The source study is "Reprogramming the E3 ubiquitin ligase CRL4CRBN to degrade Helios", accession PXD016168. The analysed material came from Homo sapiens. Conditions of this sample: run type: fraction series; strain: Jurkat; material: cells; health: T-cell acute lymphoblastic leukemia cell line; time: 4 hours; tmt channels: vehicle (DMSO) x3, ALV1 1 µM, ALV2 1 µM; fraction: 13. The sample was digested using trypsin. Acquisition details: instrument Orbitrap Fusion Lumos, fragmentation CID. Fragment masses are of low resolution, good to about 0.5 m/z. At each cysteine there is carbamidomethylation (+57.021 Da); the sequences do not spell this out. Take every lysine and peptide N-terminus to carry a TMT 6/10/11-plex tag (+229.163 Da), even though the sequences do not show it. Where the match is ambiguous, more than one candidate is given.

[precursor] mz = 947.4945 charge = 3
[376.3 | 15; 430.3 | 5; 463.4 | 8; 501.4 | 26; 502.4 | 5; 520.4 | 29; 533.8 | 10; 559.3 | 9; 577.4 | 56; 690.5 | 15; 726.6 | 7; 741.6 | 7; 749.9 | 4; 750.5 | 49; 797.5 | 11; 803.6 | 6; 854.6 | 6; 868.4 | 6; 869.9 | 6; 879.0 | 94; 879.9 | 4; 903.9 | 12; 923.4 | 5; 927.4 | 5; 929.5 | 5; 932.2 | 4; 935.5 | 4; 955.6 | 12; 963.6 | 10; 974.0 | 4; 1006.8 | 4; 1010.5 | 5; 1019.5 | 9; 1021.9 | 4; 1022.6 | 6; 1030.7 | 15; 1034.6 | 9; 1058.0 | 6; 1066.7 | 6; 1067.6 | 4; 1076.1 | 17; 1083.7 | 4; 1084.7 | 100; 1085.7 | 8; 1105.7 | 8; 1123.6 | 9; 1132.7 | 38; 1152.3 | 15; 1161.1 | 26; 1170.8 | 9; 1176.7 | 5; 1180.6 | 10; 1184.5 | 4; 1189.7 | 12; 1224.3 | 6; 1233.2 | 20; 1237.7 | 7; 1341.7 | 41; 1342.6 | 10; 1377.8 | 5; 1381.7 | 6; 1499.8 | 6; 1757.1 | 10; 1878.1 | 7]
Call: SLAPQAGTEPCPPEAAACLLGGSK
Probability: 99%
Other candidates: nothing close
Modified residues: only the fixed ones; Monoisotopic mass: 2839.4614 Da; Matched intensity: 88%; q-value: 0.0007; Protein: Cation-independent mannose-6-phosphate receptor (IGF2R, P11717); Observed mass: 2839.462 Da; Order taken from the database: S1-L2, P4-Q5, P10-C11, P12-E14
Peak identities:
- 376.3: y1
- 430.3: b2
- 463.4: y2
- 501.4: b3
- 520.4: y3
- 577.4: y4
- 690.5: y5
- 726.6: b5
- 741.6: y13-H2O++
- 750.5: y13++
- 797.5: b6
- 803.6: y6
- 854.6: b7
- 868.4: b15++
- 869.9: y15-H2O++
- 879.0: y15++
- 903.9: b16++
- 955.6: b8
- 963.6: y7
- 1010.5: b18-H2O++
- 1019.5: b18++
- 1022.6: y18++
- 1034.6: y8
- 1058.0: y19++
- 1066.7: b9-H2O
- 1067.6: b9-H2O iso1
- 1076.1: b19++
- 1084.7: b9
- 1085.7: b9 iso1
- 1105.7: y9
- 1123.6: b20-H2O++
- 1132.7: b20++
- 1152.3: b21-H2O++
- 1161.1: b21++
- 1170.8: y21++
- 1176.7: y10
- 1180.6: b22-H2O++
- 1189.7: b22++
- 1224.3: b23-H2O++
- 1233.2: b23++
- 1341.7: b11
- 1342.6: b11 iso1
- 1499.8: y13
- 1757.1: y15
- 1878.1: b17